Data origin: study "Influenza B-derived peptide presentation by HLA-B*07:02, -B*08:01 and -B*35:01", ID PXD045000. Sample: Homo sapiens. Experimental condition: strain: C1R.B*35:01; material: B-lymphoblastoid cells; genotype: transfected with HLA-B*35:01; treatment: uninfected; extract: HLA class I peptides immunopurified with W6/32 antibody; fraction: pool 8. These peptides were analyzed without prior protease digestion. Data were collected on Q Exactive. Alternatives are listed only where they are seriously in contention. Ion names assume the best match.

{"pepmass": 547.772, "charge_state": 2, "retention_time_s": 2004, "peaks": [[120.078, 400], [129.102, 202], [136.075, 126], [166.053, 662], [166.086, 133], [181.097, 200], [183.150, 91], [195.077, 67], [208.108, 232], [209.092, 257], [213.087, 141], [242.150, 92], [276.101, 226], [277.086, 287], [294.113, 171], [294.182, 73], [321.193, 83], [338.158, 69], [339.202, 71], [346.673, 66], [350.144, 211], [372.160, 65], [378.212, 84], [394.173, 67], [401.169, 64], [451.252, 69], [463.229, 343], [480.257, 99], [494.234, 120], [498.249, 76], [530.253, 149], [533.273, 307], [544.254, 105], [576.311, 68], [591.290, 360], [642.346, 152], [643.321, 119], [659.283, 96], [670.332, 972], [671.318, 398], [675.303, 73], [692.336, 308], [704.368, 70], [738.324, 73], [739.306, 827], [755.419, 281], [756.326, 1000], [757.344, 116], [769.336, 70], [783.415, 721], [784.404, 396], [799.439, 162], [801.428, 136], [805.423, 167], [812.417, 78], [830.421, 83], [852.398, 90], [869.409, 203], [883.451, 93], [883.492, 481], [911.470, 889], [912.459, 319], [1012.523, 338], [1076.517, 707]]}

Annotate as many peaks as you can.
mz,ion
166.053,y_1+
294.113,y_2+
544.254,y_4+
659.283,y_5+
756.326,y_6+
869.409,y_7+
339.202,b_3+
801.428,b_7+
276.101,y_2-H2O+
277.086,y_2-NH3+
480.257,y_4-CH4SO+
692.336,y_6-CH4SO+
738.324,y_6-H2O+
739.306,y_6-NH3+
805.423,y_7-CH4SO+
852.398,y_7-NH3+
208.108,b_2-H2O+
209.092,b_2-NH3+
321.193,b_3-H2O+
533.273,b_5-H2O+
670.332,b_6-H2O+
671.318,b_6-NH3+
783.415,b_7-H2O+
784.404,b_7-NH3+
911.470,b_8-H2O+
912.459,b_8-NH3+
213.087,int(PD)
242.150,int(LQ)
350.144,int(PDH)
463.229,int(LPDH)
494.234,int(DHLQ)
591.290,int(PDHLQ)

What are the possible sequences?
* QPLPDHLQM(+15.99) (99%)

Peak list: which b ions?
b3 and b7.

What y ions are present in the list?
y1, y2, y4, y5, y6 and y7.

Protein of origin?
SWI/SNF-related matrix-associated actin-dependent regulator of chromatin subfamily A member 4 (SMARCA4, P51532), residues 194 to 202.